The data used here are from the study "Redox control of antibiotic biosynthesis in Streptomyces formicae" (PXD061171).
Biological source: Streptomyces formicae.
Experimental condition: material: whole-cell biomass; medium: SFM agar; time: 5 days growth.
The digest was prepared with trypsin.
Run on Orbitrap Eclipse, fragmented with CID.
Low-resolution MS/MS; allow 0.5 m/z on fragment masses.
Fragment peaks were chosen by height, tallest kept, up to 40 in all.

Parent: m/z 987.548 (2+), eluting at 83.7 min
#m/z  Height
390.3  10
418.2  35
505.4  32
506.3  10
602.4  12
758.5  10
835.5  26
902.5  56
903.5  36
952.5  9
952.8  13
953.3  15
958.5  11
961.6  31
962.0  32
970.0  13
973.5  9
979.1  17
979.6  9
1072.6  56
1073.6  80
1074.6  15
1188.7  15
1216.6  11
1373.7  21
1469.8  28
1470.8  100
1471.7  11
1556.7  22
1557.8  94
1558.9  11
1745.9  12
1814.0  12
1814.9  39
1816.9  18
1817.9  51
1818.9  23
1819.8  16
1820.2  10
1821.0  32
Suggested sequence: [TMTpro]-LSPNADATAAGVLGSLGR - 0.90
Formula: C78[13C]7H145N23[15N]2O28
Bonds covered: 6 of 17
Stretches of unproven order: P3-D6, G11-R18
Annotated peaks:
- 390.3: a1
- 418.2: b1
- 505.4: b2
- 506.3: b2 M+1
- 602.4: y6 or b3
- 758.5: y8
- 902.5: b6
- 903.5: b6 M+1
- 973.5: b7
- 1072.6: y12
- 1074.6: b8
- 1188.7: a10
- 1216.6: b10
- 1469.8: y16
- 1556.7: y17